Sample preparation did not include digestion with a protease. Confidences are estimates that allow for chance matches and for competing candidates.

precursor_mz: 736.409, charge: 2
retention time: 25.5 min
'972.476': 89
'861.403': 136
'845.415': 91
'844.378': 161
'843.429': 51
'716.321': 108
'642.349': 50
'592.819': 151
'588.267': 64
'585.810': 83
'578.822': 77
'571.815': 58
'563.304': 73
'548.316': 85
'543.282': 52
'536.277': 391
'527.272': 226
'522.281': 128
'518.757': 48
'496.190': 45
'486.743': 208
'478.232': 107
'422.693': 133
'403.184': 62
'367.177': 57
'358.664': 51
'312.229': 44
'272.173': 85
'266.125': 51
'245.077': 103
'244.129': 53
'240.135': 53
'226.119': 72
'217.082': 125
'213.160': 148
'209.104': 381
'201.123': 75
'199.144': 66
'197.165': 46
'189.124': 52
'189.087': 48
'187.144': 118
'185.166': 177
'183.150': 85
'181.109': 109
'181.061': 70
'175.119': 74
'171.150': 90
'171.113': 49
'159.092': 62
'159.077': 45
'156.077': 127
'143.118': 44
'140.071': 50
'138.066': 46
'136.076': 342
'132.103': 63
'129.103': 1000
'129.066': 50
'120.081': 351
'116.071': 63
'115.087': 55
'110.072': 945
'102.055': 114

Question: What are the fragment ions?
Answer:
189.124  y2 +VA
209.104  b2 +HA
266.125  b3 +G
403.184  b4 +H
588.267  b6 +GQ
716.321  b7 +Q
358.664  b7++
844.378  b8 +Q
422.693  b8++
972.476  b9 +K
486.743  b9++
536.277  b10++ +V
592.819  b11++ +I
642.349  b12++ +V
171.113  y2-H2O
478.232  b9-NH3++
527.272  b10-H2O++
181.109  a2
129.066  internal AG
171.150  internal VV-CO
185.166  internal VI-CO
199.144  internal VV
213.160  internal VI
312.229  internal VIV
110.072  imm. H

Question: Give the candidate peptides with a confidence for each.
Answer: HAGHGQQQKVIVVA
Match probability: 99%

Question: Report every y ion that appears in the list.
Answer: y2.

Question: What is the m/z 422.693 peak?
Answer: Ion b8++ is the peak at m/z 422.693: the first 8 residues (HAGHGQQQ), charge 2+.

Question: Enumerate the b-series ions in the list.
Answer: b2, b3, b4, b6, b7, b8, b9, b10, b11 and b12.